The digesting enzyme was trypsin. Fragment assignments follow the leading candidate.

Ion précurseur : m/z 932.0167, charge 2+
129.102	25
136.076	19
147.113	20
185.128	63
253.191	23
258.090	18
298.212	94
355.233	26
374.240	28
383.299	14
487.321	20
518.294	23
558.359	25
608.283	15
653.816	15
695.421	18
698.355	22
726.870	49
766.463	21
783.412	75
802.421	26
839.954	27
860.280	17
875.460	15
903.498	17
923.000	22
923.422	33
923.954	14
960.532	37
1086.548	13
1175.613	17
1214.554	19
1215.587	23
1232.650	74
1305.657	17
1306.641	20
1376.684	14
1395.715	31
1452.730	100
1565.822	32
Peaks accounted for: 147.113: y1; 374.240: y3; 487.321: y4; 558.359: y5; 695.421: y6; 766.463: y7; 1175.613: y11; 1232.650: y12; 1395.715: y13; 698.355: y13²⁺; 1452.730: y14; 726.870: y14²⁺; 1565.822: y15; 783.412: y15²⁺; 839.954: y16²⁺; 875.460: y17²⁺; 185.128: b2; 298.212: b3; 903.498: b9; 1305.657: b13; 1376.684: b14; 802.421: b16²⁺; 129.102: y1-H2O; 923.000: prec-H2O²⁺; 355.233: int. AIIG; 136.076: immonium Y
Peptide: IAIIGYGSQGHAHALNLK [0.99]
Chemical formula: C84H135N25O23
Theoretical neutral mass: 1862.0163 Da
Explained intensity: 76%